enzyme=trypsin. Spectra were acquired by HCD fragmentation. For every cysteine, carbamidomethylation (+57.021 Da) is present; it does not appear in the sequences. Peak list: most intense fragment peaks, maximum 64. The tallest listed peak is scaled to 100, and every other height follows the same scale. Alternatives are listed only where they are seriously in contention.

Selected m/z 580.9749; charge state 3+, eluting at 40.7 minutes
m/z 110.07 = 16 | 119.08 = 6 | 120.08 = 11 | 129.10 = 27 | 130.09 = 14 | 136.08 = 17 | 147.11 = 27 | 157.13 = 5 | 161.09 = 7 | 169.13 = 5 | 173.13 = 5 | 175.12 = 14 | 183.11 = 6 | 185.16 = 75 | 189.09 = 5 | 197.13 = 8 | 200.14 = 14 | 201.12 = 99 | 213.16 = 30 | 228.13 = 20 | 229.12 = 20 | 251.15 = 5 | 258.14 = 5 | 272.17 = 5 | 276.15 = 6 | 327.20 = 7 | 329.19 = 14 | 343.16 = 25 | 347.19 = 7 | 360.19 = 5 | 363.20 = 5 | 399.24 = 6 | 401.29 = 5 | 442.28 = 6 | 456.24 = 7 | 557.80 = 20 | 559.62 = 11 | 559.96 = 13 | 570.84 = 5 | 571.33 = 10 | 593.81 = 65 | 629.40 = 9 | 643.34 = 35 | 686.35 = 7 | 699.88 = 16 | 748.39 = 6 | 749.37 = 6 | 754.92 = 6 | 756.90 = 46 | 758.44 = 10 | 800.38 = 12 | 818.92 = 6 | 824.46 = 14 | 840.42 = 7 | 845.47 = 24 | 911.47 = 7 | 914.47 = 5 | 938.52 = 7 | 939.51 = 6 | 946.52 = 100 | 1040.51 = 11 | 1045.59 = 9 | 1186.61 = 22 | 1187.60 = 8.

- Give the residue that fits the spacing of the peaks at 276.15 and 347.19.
  Observed 71.04, residue mass 71.04, matched to alanine (A).

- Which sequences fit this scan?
  DINLVPTRQEVEAEK (confident, 99%)

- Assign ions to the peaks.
  129.10 y1-H2O; 130.09 y1-NH3; 147.11 y1; 201.12 a2; 229.12 b2; 258.14 y2-H2O; 276.15 y2; 327.20 int NLV; 343.16 b3; 347.19 y3; 456.24 b4; 593.81 y10(2+); 643.34 y11(2+); 699.88 y12(2+); 748.39 y13-NH3(2+); 756.90 y13(2+); 1186.61 y10
Likely interfering peptide: IVTSEEVIIR (2+), giving 175.12 y1; 213.16 b2; 401.29 y3; 758.44 y6; 845.47 y7; 946.52 y8; 1045.59 y9